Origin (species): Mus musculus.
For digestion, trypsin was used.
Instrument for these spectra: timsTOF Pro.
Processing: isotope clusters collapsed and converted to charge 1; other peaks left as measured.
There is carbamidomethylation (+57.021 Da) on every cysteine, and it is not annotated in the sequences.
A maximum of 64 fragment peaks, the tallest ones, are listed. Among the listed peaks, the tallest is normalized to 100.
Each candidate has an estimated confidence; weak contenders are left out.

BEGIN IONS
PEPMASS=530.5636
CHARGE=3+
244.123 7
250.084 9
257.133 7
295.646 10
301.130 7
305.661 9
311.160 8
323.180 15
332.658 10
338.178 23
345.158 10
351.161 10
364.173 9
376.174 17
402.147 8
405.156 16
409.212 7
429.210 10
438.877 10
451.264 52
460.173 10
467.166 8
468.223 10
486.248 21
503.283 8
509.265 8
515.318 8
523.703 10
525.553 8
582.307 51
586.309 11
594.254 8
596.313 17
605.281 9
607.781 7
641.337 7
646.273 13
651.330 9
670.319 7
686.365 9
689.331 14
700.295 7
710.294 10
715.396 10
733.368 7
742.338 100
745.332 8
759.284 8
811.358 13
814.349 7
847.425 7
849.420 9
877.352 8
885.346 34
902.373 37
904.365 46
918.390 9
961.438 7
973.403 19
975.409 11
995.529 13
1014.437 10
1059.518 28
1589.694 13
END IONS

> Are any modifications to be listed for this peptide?
Modifications to report: none.

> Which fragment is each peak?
{"y2 +YR": 338.18, "y3 +L": 451.26, "y4 +M": 582.31, "y5 +C": 742.34, "y6 +C": 902.37, "y7 +A": 973.40, "b3 +HGK": 323.18, "b4 +Y": 486.25, "y6-NH3": 885.35, "b6-H2O": 670.32}

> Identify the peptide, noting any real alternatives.
HGKYMACCMLYR
How sure: very high, 99%
Could also be: none close

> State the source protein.
Tubulin alpha-8 chain (Tuba8, Q9JJZ2), residues 309 to 320; the same sequence is also encoded elsewhere (other genes: 2).

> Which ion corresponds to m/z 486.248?
The annotation at m/z 486.248 is b4, which stands for the first 4 residues (HGKY), charge 1+.